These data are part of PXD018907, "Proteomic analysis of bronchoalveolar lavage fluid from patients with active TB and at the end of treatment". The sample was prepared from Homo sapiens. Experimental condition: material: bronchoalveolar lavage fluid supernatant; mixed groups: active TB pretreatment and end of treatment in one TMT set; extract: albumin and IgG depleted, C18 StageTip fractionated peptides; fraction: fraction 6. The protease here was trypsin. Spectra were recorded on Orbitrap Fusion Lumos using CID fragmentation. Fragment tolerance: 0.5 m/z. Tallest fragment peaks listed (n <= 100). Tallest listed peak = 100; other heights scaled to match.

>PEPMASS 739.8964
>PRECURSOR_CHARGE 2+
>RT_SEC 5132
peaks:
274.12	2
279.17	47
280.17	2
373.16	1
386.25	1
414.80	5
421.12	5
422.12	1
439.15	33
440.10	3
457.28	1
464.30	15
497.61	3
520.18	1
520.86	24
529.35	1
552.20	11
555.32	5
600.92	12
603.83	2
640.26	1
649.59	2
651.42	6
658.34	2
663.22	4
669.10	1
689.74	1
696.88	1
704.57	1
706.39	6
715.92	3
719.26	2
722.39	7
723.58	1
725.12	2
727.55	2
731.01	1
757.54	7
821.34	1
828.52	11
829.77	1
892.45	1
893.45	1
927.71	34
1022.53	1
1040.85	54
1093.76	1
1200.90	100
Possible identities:
  [TMT6plex]-GVAGGSVAVLC[Carbamidomethyl]PY (99%)
Formula: C63[13C]4H108N15[15N]O19S | Calculated monoisotopic mass: 1477.7802 Da | Precursor mass error: -1.3 ppm | Share of listed intensity explained: 74% | Cleavages seen: 5 of 12 | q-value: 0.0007 | Protein: Polymeric immunoglobulin receptor (PIGR, P01833) | Location: 361-373 | Species: Homo sapiens | Peptide ends: one end was not made by the enzyme
Peak annotations: 279.17 = y2, 439.15 = y3, 552.20 = y4, 651.42 = y5, 722.39 = y6, 757.54 = b7, 828.52 = b8, 927.71 = b9, 1040.85 = b10, 1200.90 = b11, 421.12 = y3-H2O, 422.12 = y3-H2O M+1, 440.10 = y3 M+1, 723.58 = y6 M+1